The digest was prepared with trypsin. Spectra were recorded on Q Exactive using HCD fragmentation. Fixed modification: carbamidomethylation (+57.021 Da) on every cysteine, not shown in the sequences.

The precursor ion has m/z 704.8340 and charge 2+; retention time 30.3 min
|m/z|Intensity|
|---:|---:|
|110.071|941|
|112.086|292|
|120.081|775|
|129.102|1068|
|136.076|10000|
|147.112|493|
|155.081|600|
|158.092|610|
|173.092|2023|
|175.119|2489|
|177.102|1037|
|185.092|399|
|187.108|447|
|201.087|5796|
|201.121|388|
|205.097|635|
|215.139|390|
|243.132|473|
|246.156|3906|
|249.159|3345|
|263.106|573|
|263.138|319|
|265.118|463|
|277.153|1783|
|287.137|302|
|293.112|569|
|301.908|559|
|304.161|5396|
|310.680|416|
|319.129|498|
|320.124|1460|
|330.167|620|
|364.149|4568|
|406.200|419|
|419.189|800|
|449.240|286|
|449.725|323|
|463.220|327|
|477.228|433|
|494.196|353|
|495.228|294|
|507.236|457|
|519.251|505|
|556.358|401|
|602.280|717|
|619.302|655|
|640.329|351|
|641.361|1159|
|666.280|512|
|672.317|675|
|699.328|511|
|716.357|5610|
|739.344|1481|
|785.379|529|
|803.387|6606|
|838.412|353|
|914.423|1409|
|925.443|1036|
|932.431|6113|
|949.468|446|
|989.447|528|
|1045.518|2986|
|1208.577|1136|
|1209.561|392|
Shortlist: {"AEYLESPSIDER": 0.99}
Modified residues: none
Chemical formula: C60H93N15O24
Monoisotopic mass: 1407.6518 Da
Share of listed intensity explained: 74%
Cleavages seen: 9 of 11
Specificity: one end was not made by the enzyme
Stretches of unproven order: A1-E2, S8-I9
Peak assignments:
112.086: immonium R-NH3
136.076: immonium Y
158.092: y1-NH3
173.092: a2
175.119: y1
185.092: int. SP
201.087: b2
201.121: int. SI
215.139: int. LE-CO
243.132: int. LE
249.159: int. YL-CO
265.118: int. EY-CO
277.153: int. YL
287.137: y2-NH3
293.112: int. EY
304.161: y2
330.167: int. LES
364.149: b3
406.200: int. EYL
419.189: y3
602.280: y5-NH3
619.302: y5
699.328: y6-NH3
716.357: y6
785.379: y7-H2O
803.387: y7
914.423: y8-H2O
932.431: y8
1045.518: y9
1208.577: y10